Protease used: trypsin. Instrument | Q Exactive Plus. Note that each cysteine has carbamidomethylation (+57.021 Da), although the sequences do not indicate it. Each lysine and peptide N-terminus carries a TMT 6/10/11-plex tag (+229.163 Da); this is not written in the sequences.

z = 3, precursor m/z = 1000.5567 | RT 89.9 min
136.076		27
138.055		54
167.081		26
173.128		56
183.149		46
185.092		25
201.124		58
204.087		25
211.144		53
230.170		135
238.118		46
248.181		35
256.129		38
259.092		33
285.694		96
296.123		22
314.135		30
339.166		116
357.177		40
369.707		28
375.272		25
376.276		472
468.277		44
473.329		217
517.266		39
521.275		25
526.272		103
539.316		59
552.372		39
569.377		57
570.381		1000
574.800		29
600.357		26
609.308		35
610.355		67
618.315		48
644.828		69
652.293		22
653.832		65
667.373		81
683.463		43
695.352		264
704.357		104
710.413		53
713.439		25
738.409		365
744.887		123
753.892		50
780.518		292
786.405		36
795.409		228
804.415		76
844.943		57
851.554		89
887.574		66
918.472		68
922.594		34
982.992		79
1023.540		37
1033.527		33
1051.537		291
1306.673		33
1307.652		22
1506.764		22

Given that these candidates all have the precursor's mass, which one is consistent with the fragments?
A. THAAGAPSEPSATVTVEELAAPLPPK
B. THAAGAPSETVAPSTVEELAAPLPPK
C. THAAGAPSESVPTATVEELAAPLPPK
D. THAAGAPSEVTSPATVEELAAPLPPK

A, i.e. THAAGAPSEPSATVTVEELAAPLPPK.

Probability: 99%
Marked peaks: int(PS-H2O) at 167.08, int(TV-CO) at 173.13, int(PL-CO) at 183.15, int(PS) at 185.09, int(TV) at 201.12, int(PL) at 211.14, intact tag at 230.17, int(APS-H2O) at 238.12, int(APS) at 256.13, int(EE) at 259.09, y3^2 at 285.69, int(PSE-H2O) at 296.12, int(PSE) at 314.14, int(PSAT) at 357.18, b6^2 at 369.71, y1 at 376.28, b2 at 468.28, y2 at 473.33, b9-H2O^2 at 517.27, b9^2 at 526.27, b3 at 539.32, y3-H2O at 552.37, y3 at 570.38, b10^2 at 574.80, b11-H2O^2 at 609.31, b4 at 610.36, b11^2 at 618.32, b12-H2O^2 at 644.83, b12^2 at 653.83, b5 at 667.37, y4 at 683.46, b13-H2O^2 at 695.35, b13^2 at 704.36, a6 at 710.41, b6 at 738.41, b14-H2O^2 at 744.89, b14^2 at 753.89, y5 at 780.52, b15-H2O^2 at 795.41, b15^2 at 804.42, b16-H2O^2 at 844.94, y6 at 851.55, b17^2 at 918.47, y7 at 922.59, b18^2 at 982.99, a9 at 1023.54, b9-H2O at 1033.53, b9 at 1051.54, b14 at 1506.76